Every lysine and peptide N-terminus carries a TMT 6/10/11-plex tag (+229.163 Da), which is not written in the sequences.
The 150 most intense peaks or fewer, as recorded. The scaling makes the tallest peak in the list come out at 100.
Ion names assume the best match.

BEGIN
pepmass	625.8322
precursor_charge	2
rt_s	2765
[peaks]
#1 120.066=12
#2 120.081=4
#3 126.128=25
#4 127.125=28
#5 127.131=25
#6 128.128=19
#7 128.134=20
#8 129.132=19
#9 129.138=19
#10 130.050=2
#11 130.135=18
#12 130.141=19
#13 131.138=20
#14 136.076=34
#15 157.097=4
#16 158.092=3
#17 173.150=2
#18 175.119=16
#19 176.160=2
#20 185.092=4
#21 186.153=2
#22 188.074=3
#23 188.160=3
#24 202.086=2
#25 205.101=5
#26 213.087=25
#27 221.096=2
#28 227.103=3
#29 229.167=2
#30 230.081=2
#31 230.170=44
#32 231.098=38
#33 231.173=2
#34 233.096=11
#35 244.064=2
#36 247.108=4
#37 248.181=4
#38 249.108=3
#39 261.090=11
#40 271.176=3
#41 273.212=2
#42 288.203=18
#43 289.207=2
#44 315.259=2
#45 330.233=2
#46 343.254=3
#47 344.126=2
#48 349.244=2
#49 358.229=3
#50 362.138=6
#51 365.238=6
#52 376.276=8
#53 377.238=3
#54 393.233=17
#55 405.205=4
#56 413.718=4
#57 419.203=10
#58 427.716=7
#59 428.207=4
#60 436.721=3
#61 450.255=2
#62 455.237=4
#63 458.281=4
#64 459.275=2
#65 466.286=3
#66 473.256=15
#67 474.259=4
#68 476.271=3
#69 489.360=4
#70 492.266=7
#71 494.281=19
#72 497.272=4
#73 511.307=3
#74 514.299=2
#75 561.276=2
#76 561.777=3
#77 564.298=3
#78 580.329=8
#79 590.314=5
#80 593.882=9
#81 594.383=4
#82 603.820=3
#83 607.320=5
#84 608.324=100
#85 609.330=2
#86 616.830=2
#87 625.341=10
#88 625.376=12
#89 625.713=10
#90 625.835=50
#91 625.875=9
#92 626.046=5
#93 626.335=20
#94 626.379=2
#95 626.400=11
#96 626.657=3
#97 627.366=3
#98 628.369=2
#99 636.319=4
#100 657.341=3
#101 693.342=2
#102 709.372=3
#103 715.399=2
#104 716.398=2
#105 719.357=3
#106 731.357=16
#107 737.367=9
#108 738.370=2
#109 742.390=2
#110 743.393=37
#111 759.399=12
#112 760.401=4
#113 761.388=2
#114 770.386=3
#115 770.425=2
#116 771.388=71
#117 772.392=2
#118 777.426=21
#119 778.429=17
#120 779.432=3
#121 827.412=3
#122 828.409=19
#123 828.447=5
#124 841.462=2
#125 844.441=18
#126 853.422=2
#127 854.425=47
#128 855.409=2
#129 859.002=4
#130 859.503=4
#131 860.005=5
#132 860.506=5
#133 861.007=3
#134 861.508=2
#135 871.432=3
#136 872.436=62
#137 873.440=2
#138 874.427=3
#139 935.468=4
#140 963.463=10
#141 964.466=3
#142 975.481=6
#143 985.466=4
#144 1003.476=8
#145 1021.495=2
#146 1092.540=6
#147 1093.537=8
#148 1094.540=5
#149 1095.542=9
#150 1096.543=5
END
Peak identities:
175.119 → y(1) +R
288.203 → y(2) +L
514.299 → y(4) +PE
759.399 → y(7) +GST
874.427 → y(8) +D
377.238 → b(1) +F
492.266 → b(2) +D
636.319 → b(4) +GS
737.367 → b(5) +T
963.463 → b(7) +PE
158.092 → y(1)-NH3
271.176 → y(2)-NH3
497.272 → y(4)-NH3
719.357 → b(5)-H2O
349.244 → a(1)
608.324 → a(4)
709.372 → a(5)
935.468 → a(7)
616.830 → prec-H2O++
625.835 → prec++
120.081 → immonium F
230.170 → tag ion
126.128 → reporter ion
127.125 → reporter ion
127.131 → reporter ion
128.128 → reporter ion
128.134 → reporter ion
129.132 → reporter ion
129.138 → reporter ion
130.135 → reporter ion
130.141 → reporter ion
131.138 → reporter ion
231.173 → tag ion iso1
289.207 → y(2) iso1
609.330 → a(4) iso1
626.335 → prec++ iso1
738.370 → b(5) iso1
760.401 → y(7) iso1
964.466 → b(7) iso1
Proposed peptide: FDGSTPELR
Probability correct: 90%
Theoretical neutral mass: 1249.6506 Da
Cleavages seen: 6 of 8
From protein: LD12611p (CG5340, Q86B83)
Protein positions: 101-109
Observed mass: 1249.650 Da

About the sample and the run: Organism: Drosophila melanogaster. Experimental condition: run type: fraction series; strain: w1118; material: thorax (skeletal muscle), male; mixed conditions: age 1 week and 8 weeks; fraction: 12. The peptides result from digestion with trypsin. Spectra were recorded on Orbitrap Fusion using HCD fragmentation.